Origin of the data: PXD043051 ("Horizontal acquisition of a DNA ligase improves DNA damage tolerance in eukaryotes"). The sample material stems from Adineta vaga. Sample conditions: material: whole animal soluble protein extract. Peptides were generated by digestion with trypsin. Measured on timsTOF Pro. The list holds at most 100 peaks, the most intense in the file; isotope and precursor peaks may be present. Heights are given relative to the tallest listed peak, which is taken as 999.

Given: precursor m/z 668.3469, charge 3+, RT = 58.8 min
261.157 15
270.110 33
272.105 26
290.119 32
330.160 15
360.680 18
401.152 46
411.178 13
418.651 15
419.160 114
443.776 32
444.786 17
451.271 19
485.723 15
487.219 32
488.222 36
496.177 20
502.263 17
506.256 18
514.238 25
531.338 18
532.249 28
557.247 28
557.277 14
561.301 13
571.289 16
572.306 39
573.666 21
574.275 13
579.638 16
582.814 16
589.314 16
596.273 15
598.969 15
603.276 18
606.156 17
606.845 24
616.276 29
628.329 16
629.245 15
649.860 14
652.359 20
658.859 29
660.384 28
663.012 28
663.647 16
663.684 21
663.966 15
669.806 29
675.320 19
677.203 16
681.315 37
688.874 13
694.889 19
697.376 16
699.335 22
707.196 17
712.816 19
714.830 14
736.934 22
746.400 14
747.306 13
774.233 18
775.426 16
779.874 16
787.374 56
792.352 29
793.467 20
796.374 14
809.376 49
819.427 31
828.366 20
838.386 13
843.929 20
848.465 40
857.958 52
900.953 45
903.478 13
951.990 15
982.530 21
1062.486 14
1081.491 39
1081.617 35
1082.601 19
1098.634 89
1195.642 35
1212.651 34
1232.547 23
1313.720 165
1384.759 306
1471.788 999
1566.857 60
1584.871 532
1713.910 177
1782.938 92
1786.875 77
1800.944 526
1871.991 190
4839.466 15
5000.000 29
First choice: MASEISASNPELLESLRR [0.99]
Modifications: none; Formula: C83H143N25O30S; Precursor mass error: +1.8 ppm; Share of listed intensity explained: 64%; Bonds covered: 10 of 17; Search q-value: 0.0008; Neutral mass: 2002.019 Da; Order not fixed by the main ion series: S8-E11, S15-R18
Peak identities: 272.105 = b3-H2O; 290.119 = b3; 401.152 = b4-H2O; 419.160 = b4; 443.776 = y7++; 514.238 = b5-H2O; 531.338 = y4; 532.249 = b5; 660.384 = y5; 848.465 = y15-H2O++; 1313.720 = y11; 1384.759 = y12; 1471.788 = y13; 1566.857 = y14-H2O; 1584.871 = y14; 1713.910 = y15; 1782.938 = y16-H2O; 1800.944 = y16; 1871.991 = y17